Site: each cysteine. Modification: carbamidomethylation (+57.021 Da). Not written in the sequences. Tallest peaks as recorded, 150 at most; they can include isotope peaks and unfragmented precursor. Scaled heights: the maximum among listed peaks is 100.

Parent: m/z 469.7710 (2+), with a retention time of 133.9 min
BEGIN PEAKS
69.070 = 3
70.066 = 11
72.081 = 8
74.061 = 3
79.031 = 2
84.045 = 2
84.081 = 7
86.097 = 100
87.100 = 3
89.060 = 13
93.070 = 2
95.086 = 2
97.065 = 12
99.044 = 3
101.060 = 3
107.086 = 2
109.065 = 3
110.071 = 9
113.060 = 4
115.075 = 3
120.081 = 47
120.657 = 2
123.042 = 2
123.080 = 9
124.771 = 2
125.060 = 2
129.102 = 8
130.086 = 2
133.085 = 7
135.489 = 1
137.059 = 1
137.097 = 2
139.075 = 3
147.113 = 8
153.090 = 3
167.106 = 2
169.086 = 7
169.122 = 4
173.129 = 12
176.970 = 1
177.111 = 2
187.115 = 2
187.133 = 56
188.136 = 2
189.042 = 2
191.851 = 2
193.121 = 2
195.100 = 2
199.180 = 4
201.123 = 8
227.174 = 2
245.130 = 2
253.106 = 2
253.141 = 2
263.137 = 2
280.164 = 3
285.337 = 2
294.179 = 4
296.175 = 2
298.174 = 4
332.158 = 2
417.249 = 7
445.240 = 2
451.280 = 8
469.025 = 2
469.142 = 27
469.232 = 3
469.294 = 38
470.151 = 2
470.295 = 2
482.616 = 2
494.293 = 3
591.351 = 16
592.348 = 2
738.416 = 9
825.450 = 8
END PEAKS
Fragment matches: y1 = 147.113, y2 = 294.179, y4 = 494.293, y5 = 591.351, y5^2 = 296.175, y6 = 738.416, y7 = 825.450, b2 = 201.123, b4 = 445.240, y1-H2O = 129.102, y1-NH3 = 130.086, a2 = 173.129, a4 = 417.249, PSL-H2O internal = 280.164, PSL internal = 298.174, SFP internal = 332.158, P immonium = 70.066, K-NH3 immonium = 84.081, L/I immonium = 86.097, F immonium = 120.081, L/I immonium 13C = 87.100
Proposed sequence: LSFPSLFK (firm)
Chemical formula: C47H71N9O11 | Error: +0.2 ppm | Explained intensity: 47% | Cleavages seen: 6 of 7 | Observed mass: 937.527 Da | Stretches of unproven order: S5-L6

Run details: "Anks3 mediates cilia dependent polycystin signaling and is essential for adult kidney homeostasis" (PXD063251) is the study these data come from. Material from Mus musculus was analysed. Conditions of this sample: strain: Pkd1 flox/flox; Pax8rtTA; TetOCre; material: primary kidney cell culture; extract: anti-Anks3 immunoprecipitate, 75 kDa gel band. Digestion enzyme: trypsin. The mass spectrometer used for acquisition was Q Exactive Plus.